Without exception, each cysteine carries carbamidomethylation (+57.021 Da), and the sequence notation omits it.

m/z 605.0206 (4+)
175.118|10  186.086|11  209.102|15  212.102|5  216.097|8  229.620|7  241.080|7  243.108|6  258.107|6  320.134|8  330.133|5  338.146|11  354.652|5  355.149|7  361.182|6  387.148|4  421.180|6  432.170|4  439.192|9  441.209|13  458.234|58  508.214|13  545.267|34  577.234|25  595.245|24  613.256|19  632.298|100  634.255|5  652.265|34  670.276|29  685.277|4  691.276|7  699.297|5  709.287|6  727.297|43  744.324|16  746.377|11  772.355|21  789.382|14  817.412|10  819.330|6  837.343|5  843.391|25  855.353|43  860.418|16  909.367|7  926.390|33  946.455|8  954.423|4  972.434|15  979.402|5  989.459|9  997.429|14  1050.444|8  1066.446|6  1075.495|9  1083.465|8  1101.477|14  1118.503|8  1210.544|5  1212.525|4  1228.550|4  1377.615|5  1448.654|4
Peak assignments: y1 175.12, internal GQ 186.09, b2 209.10, internal SQ 216.10, y4++ 229.62, internal GGQ 243.11, internal QE 258.11, b3-H2O 320.13, b3 338.15, b8-H2O++ 355.15, y3 361.18, internal QEQ(deam) 387.15, b4-H2O 421.18, internal SSQE 432.17, b4 439.19, y4-NH3 441.21, y4 458.23, b5-H2O 508.21, y5 545.27, b6-H2O 595.25, b6 613.26, y6 632.30, b7-H2O 652.27, b7 670.28, b8-H2O 709.29, b8 727.30, y7-NH3 772.36, y7 789.38, b9-H2O 837.34, y8-NH3 843.39, b9 855.35, y8 860.42, b10-NH3 909.37, b10 926.39, y9-NH3 972.43, y9 989.46, b11 997.43, b12-H2O 1066.45, y10-NH3 1101.48, y10 1118.50, y11-H2O 1228.55
Call: HAETSSGGQAASSQEQ(deam)AR(cit)SSPGER
Reliability: very strong, 99%
Not ruled out: none
Mods: deamidation on Q16 and citrullination on R18 | Elemental formula: C93H149N33O43 | Calculated monoisotopic mass: 2416.0487 Da | Precursor error: +1.9 ppm | Intensity explained: 81% | Protein match: Filaggrin (FLG, P20930) | Residues: 1657-1680 | Organism: Homo sapiens | Measured neutral mass: 2416.053 Da

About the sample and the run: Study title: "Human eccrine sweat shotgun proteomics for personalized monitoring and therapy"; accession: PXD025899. Sampled organism(s): Homo sapiens. Conditions of this sample: material: eccrine sweat; clinical group: healthy. Protease used: trypsin. Instrument of acquisition: Q Exactive Plus. Processing: isotope clusters collapsed and converted to charge 1; other peaks left as measured.